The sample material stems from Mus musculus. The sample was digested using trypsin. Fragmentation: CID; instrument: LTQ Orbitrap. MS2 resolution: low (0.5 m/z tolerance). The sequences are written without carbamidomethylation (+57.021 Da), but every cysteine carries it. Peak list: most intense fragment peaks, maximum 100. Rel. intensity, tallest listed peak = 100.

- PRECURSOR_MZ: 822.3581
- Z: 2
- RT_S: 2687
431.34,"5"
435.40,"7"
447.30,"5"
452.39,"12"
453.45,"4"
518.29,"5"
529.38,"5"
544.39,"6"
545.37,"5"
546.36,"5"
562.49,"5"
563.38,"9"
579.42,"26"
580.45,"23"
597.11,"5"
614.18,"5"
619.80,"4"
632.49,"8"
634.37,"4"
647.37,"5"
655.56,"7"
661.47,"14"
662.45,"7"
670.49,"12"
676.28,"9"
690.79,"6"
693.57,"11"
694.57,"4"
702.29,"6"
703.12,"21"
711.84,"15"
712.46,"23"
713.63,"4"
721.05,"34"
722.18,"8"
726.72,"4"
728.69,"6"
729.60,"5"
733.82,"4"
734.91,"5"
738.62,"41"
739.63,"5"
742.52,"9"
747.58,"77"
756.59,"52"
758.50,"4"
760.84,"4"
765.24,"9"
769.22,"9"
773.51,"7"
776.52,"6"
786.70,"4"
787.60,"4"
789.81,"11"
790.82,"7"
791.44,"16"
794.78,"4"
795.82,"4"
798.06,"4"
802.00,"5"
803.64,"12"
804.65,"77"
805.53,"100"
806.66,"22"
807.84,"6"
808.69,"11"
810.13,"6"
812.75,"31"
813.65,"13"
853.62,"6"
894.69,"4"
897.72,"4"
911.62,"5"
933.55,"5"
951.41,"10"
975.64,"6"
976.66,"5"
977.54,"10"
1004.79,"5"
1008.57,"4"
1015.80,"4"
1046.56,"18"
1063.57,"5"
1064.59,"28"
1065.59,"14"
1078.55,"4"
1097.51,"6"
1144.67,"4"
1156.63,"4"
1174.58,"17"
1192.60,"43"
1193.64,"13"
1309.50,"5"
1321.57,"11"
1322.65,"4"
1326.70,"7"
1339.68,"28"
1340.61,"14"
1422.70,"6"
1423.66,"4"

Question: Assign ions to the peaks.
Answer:
452.39 → y4
693.57 → y6
1097.51 → y9
1326.70 → y11
791.44 → b7
951.41 → b8
1064.59 → b9
1192.60 → b10
1339.68 → b11
670.49 → b11 2+
721.05 → b12 2+
756.59 → b13 2+
563.38 → y5-NH3
529.38 → b5-H2O
1046.56 → b9-H2O
1174.58 → b10-H2O
1321.57 → b11-H2O
1422.70 → b12-H2O
747.58 → b13-H2O 2+
634.37 → a6
453.45 → y4 isotope
694.57 → y6 isotope
1065.59 → b9 isotope
1193.64 → b10 isotope
1340.61 → b11 isotope

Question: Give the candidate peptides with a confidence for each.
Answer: EGMTKDECLQFTAN
Assignment confidence: 99%

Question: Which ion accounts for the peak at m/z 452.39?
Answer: At m/z 452.39: y4, corresponding to the last 4 residues (FTAN), charge 1+.